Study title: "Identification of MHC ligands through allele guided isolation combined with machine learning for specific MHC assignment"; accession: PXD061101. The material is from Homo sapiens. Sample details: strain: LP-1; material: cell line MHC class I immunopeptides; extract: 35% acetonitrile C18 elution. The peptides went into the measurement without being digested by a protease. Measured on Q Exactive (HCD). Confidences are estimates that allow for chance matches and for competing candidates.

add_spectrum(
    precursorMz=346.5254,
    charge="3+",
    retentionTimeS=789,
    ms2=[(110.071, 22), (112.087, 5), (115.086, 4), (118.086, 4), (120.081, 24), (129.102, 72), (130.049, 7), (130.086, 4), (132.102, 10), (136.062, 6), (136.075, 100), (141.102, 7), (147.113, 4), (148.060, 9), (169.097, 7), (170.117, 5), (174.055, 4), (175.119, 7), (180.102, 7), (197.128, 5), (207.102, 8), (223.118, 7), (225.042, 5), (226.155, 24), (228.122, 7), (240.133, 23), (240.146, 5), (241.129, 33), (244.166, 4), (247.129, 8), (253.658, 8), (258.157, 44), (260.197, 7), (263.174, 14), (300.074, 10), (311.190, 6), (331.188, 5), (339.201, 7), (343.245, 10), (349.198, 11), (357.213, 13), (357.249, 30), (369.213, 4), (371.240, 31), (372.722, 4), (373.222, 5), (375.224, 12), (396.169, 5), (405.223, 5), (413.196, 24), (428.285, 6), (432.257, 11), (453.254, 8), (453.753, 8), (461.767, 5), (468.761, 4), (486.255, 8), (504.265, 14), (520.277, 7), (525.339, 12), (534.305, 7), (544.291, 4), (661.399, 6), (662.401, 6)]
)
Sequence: TRIYEKVE
Probability correct: 99%
Theoretical neutral mass: 1036.5553 Da
Precursor error: -0.9 ppm
Bonds covered: 7 of 7
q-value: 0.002
Protein: Fatty acid-binding protein 5 (FABP5, Q01469)
Protein's organism: Homo sapiens
Observed mass: 1036.554 Da
Residues whose order the peaks leave open: none
Explained peaks: y1+ at 148.060, y2+ at 247.129, y3+ at 375.224, y4+ at 504.265, y7++ at 468.761, b2+ at 258.157, b3+ at 371.240, b4+ at 534.305, y1-H2O+ at 130.049, y3-H2O+ at 357.213, y4-H2O+ at 486.255, b2-H2O+ at 240.146, b2-NH3+ at 241.129, a3+ at 343.245, internal YEKV at 520.277, R-NH3 immonium at 112.087, Y immonium at 136.075
Likely interfering peptide: KM(ox)HVPAPKL/3 at m/z 346.20, with y1+ at 132.102, y2+ at 260.197, y3+ at 357.249, b3+ at 413.196, y4+ at 428.285, y5+ at 525.339